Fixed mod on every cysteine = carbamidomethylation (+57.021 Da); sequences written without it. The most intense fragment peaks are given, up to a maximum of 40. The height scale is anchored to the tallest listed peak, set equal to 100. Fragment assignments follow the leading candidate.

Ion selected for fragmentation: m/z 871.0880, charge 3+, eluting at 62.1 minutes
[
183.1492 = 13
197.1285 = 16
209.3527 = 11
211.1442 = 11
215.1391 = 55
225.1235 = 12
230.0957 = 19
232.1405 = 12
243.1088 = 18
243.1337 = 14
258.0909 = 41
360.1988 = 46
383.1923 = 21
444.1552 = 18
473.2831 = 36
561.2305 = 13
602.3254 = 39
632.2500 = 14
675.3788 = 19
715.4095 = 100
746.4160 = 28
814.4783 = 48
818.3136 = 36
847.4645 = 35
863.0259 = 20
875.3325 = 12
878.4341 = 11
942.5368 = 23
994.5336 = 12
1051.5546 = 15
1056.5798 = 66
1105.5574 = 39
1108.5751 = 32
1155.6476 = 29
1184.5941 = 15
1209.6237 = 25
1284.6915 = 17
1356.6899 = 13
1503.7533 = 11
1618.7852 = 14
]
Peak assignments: 183.1492 int(PL-CO); 211.1442 int(PL); 230.0957 int(PC-CO); 232.1405 y2+; 243.1088 int(NQ); 258.0909 int(PC); 360.1988 y4+; 444.1552 b4+; 473.2831 y5+; 602.3254 y6+; 632.2500 int(PCPNY); 715.4095 y7+; 814.4783 y8+; 818.3136 b7+; 875.3325 b8+; 942.5368 y9+; 1056.5798 y10+; 1155.6476 y11+; 1284.6915 y12+
Top candidate: ADPCPNYGPLNQEVNQVLELGAGR - 99%
PTMs: only the fixed ones
Formula: C111H175N33O38S
Mass error: -2.9 ppm
Share of listed intensity explained: 58%
Bonds covered: 13 of 23
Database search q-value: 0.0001
Species: Synechocystis sp.
Measured neutral mass: 2610.242 Da
Residues the ladder does not order: A1-C4, P5-Y7, P9-Q12, G21-A22, G23-R24
Probable second peptide in the scan: EIGTPIIMHDFFTGGFTANTTLAR, 3+, precursor 870.77. Ions: 243.1337 b2+; 675.3788 y6+; 746.4160 y7+; 847.4645 y8+; 994.5336 y9+; 1051.5546 y10+; 1108.5751 y11+; 1209.6237 y12+; 1356.6899 y13+; 1503.7533 y14+; 1618.7852 y15+

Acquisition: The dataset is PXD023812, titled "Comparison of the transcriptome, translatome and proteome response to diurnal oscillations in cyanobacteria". The sample is from Synechocystis sp. PCC 6803 substr. GT-I. Sample conditions: strain: PCC 6803 substrain GT-I; material: cells; medium: BG-11; setting: turbidostat photobioreactor, artificial day-night light regime, 7% CO2. Digest: trypsin. Spectra were recorded on Q Exactive HF using HCD fragmentation.